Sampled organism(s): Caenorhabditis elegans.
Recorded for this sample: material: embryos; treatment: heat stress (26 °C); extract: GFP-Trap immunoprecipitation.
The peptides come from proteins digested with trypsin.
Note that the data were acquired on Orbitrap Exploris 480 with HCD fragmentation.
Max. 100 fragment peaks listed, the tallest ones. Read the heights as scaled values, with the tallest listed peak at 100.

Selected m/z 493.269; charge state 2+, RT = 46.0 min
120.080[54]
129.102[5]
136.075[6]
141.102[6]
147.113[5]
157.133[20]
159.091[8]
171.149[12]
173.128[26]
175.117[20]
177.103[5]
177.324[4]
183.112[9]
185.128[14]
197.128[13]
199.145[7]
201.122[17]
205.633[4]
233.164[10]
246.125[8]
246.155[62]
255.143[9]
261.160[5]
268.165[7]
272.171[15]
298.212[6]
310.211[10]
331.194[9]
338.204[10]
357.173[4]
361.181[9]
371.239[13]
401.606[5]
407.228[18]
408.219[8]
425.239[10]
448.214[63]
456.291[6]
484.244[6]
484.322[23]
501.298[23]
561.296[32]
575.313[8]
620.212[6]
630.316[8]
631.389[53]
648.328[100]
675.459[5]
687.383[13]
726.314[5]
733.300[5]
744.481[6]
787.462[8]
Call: (-17.03)-QLISISDAR, 0.99
Formula: C42H72N12O15
Explained intensity: 49%
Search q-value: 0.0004
Observed mass: 984.523 Da
Order taken from the database: Q1-I3
Annotated peaks: 648.328 y6+ | 448.214 y4+ | 246.155 y2+ | 561.296 y5+ | 173.128 int. IS-CO | 175.117 y1+ | 407.228 b4-H2O+ | 201.122 int. IS | 197.128 a2+ | 338.204 b3+ | 310.211 a3+ | 425.239 b4+ | 361.181 y3+ | 183.112 int. IS-H2O | 630.316 y6-H2O+